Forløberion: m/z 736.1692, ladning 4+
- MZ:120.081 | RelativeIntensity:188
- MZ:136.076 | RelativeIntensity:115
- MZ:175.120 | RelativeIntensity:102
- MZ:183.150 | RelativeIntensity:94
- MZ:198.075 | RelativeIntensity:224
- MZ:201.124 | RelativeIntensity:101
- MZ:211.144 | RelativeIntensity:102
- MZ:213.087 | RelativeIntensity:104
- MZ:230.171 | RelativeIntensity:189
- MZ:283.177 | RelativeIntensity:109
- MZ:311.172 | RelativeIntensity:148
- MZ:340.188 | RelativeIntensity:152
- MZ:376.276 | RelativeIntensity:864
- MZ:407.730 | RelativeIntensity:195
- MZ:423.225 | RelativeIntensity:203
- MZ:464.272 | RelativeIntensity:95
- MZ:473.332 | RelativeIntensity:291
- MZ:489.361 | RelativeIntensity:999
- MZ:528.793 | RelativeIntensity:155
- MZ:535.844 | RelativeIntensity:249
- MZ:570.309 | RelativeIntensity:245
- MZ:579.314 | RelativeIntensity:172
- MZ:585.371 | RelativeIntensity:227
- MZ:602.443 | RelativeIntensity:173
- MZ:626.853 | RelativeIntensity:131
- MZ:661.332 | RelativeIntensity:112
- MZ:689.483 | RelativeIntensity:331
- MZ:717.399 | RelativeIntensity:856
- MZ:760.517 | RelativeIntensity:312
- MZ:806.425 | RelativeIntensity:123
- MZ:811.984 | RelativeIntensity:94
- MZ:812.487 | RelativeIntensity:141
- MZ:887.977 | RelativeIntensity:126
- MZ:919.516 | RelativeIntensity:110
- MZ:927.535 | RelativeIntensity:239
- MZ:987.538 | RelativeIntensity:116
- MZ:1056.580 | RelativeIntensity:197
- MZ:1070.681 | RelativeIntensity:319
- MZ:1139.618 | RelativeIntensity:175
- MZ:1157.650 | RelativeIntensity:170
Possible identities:
1. [+229.1629]-VTASEPLETLGSEGALSPGGVASLLK[+229.1629] 90%
PTMs: a TMT 6/10/11-plex tag on the N-terminus and a TMT 6/10/11-plex tag on K26 | Chemical formula: C124[13C]8H223N29[15N]2O43 | Calculated mass: 2940.6425 Da | Cleavages seen: 9 of 25 | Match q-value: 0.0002 | Order taken from the database: V1-E5, P6-L7, T9-S17, P18-V21
Annotated peaks:
y2 489.361
y1 376.276
b5 717.399
y4 689.483
y9 1070.681
y5 760.517
a3 473.332
y9++ 535.844
b7 927.535
b8 1056.580
whole tag 230.171
b9-H2O 1139.618
y3 602.443
int. EPL 340.188
int. PGGV 311.172
int. PL 211.144
int. LS 201.124
int. PL-CO 183.150

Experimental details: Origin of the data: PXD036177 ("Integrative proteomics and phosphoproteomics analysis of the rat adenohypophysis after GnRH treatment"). The origin of the sample is Rattus norvegicus. Experimental condition: material: adenohypophysis; multiplexed conditions: negative control and GnRH (gonadorelin) treated. For digestion, trypsin was used. The instrument in this experiment was Q Exactive HF; ions were fragmented by HCD.